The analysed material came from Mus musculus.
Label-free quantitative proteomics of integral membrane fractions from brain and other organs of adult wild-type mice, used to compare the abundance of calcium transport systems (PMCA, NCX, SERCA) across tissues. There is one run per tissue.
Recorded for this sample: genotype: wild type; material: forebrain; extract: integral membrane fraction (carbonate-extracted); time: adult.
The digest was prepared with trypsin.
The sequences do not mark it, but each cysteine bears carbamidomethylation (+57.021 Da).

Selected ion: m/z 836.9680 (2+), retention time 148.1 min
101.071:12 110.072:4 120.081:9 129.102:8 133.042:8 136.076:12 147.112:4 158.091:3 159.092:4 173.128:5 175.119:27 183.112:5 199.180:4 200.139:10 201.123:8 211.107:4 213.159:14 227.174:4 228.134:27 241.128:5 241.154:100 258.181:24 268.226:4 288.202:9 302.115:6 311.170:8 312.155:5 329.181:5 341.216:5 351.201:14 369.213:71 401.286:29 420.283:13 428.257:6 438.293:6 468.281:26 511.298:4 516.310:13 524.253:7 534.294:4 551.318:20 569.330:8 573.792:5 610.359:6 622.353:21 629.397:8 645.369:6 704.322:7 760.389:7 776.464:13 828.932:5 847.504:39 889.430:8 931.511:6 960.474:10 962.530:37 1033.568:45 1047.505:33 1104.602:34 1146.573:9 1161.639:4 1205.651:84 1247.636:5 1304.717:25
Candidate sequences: {"[Formyl]-IVQVTAADAFLDLIR": 0.85}
Modified residues: formylation on the N-terminus; Calculated mass: 1671.9196 Da; Mass error: +1.1 ppm; Cleavages seen: 13 of 14; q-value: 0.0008; Protein match: Excitatory amino acid transporter 1 (Slc1a3, P56564); Protein positions: 161-175; Protein's organism: Mus musculus; Measured neutral mass: 1671.921 Da
Fragment assignments:
101.071 12 immonium Q
110.072 4 ?
120.081 9 immonium F
129.102 8 ?
133.042 8 ?
136.076 12 ?
147.112 4 ?
158.091 3 y1-17
159.092 4 ?
173.128 5 int VT-28
175.119 27 y1
183.112 5 int VT-18
199.180 4 int LI-28
200.139 10 int VQ-28
201.123 8 int VT
211.107 4 ?
213.159 14 a2
227.174 4 int LI
228.134 27 int VQ
241.128 5 ?
241.154 100 b2
258.181 24 ?
268.226 4 ?
288.202 9 y2
302.115 6 ?
311.170 8 int QVT-18
312.155 5 ?
329.181 5 int QVT
341.216 5 a3
351.201 14 b3-18
369.213 71 b3
401.286 29 y3
420.283 13 ?
428.257 6 ?
438.293 6 ?
468.281 26 b4
511.298 4 ?
516.310 13 y4
524.253 7 ?
534.294 4 ?
551.318 20 b5-18
569.330 8 b5
573.792 5 ?
610.359 6 ?
622.353 21 b6-18
629.397 8 y5
645.369 6 ?
704.322 7 ?
760.389 7 ?
776.464 13 y6
828.932 5 ?
847.504 39 y7
889.430 8 ?
931.511 6 ?
960.474 10 ?
962.530 37 y8
1033.568 45 y9
1047.505 33 ?
1104.602 34 y10
1146.573 9 ?
1161.639 4 ?
1205.651 84 y11
1247.636 5 ?
1304.717 25 y12